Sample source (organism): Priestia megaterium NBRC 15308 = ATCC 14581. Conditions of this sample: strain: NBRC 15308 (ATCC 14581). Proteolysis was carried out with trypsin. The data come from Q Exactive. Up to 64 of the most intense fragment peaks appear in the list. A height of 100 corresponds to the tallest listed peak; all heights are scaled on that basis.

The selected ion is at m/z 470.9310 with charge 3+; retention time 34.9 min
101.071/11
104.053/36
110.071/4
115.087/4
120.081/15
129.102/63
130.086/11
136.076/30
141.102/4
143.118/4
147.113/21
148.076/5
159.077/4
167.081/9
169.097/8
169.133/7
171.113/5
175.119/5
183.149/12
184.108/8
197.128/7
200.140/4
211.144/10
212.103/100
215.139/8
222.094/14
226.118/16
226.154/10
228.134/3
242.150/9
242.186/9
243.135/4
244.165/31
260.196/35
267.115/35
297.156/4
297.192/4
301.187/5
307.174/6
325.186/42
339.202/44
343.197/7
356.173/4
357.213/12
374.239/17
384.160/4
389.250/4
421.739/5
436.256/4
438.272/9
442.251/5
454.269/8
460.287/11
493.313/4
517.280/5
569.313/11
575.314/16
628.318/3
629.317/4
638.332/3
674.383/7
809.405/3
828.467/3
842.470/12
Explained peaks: 147.113 -> y1 | 389.250 -> y3 | 460.287 -> y4 | 575.314 -> y5 | 674.383 -> y6 | 842.470 -> y8 | 421.739 -> y8++ | 197.128 -> b2 | 438.272 -> b4 | 569.313 -> b5 | 129.102 -> y1-H2O | 130.086 -> y1-NH3 | 169.133 -> a2 | 101.071 -> Imm-Q | 104.053 -> Imm-M
Peptide: VPLQMPAVDANKK 0.98
Calculated monoisotopic mass: 1409.7701 Da; Mass error: +0.8 ppm; Share of listed intensity explained: 28%; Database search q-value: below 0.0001; Protein's organism: Priestia megaterium; Measured neutral mass: 1409.771 Da; Residues whose order the peaks leave open: V1-P2, L3-Q4, P6-A7, N11-K12